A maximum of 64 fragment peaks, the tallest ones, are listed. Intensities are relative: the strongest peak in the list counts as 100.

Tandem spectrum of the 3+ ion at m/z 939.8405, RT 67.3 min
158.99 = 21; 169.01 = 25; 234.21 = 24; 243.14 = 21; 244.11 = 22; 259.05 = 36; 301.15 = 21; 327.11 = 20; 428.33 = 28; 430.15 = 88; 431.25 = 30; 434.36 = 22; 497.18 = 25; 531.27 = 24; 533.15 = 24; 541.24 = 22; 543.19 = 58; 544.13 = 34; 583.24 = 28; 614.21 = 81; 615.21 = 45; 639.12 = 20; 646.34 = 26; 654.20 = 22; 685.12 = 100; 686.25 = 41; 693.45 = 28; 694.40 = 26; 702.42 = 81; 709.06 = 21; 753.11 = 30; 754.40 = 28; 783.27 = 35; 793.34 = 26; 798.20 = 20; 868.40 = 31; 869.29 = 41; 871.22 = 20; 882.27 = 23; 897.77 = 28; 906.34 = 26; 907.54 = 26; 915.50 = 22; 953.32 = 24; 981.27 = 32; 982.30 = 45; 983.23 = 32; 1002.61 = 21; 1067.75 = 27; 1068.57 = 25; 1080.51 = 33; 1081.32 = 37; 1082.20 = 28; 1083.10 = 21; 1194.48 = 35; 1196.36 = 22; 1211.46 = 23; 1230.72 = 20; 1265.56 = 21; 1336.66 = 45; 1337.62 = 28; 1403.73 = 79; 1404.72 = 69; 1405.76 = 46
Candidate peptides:
1. IEGQLLETSGLC[Carbamidomethyl]IPANNTLFIVSISK, 0.90
Modified residues: carbamidomethylation on C12 | Formula: C125H209N31O40S | Theoretical neutral mass: 2816.4994 Da | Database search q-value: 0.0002 | From protein: Neurofibromin (NF1, P21359) | Taxon: Homo sapiens | Observed mass: 2816.500 Da | Stretches of unproven order: I1-E2, G3-Q4, L6-I13, P14-L19, S23-I24
Peaks accounted for: 234.21 [y2 +SK], 434.36 [y4 +SI], 533.15 [y5 +V], 646.34 [y6 +I], 793.34 [y7 +F], 1403.73 [y13], 702.42 [y13^2], 243.14 [b2 +IE], 428.33 [b4 +GQ], 541.24 [b5 +L], 1336.66 [b25^2], 693.45 [y13-H2O^2], 654.20 [b6 or y12^2], 783.27 [b7 or b15-H2O^2], 906.34 [b17^2 or y8], 1404.72 [y13 13C]

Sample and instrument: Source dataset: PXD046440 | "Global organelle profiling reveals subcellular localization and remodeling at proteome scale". Species in the dataset: Homo sapiens and Human coronavirus OC43. Sample details: strain: HEK293; material: cells. The proteins underwent trypsin digestion. Instrument and fragmentation method: Orbitrap Fusion Lumos, HCD. The fragment scans are low resolution (about ±0.5 m/z).